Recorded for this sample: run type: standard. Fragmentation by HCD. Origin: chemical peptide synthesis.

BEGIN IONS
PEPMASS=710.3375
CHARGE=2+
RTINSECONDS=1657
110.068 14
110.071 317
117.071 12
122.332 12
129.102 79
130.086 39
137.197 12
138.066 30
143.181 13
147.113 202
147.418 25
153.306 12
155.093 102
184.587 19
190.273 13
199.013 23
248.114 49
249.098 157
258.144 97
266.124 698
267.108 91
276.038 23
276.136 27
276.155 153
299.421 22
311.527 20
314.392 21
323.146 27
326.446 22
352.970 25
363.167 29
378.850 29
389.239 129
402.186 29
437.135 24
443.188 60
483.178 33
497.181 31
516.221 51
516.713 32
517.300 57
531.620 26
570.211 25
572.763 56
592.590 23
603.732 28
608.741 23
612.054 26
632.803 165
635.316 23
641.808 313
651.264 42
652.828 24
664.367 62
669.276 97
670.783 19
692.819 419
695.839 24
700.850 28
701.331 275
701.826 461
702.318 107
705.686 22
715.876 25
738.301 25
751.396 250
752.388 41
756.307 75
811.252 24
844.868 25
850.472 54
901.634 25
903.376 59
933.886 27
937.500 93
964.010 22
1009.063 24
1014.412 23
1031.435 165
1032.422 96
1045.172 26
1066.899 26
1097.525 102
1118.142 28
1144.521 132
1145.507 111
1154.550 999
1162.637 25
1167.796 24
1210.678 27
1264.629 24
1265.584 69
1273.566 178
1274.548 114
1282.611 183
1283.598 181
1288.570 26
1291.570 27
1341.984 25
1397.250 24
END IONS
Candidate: HQGC(cam)SVSFQLEK (0.99)
Formula: C60H94N18O20S; Theoretical neutral mass: 1418.6612 Da; Share of listed intensity explained: 71%; Observed mass: 1418.660 Da; Order not shown by the fragments: none
Peak assignments: 147.113 y1, 276.155 y2, 389.239 y3, 517.300 y4, 664.367 y5, 751.396 y6, 850.472 y7, 937.500 y8, 1097.525 y9, 1154.550 y10, 1282.611 y11, 641.808 y11^2, 266.124 b2, 323.146 b3, 483.178 b4, 570.211 b5, 669.276 b6, 756.307 b7, 903.376 b8, 1031.435 b9, 516.221 b9^2, 1144.521 b10, 572.763 b10^2, 1273.566 b11, 129.102 y1-H2O, 130.086 y1-NH3, 258.144 y2-H2O, 1265.584 y11-NH3, 632.803 y11-H2O^2, 248.114 b2-H2O, 249.098 b2-NH3, 651.264 b6-H2O, 738.301 b7-H2O, 443.188 b8-H2O^2, 1014.412 b9-NH3, 701.331 prec-H2O^2, 701.826 prec-NH3^2, 276.136 internal FQ, 363.167 internal SFQ, 110.071 immonium H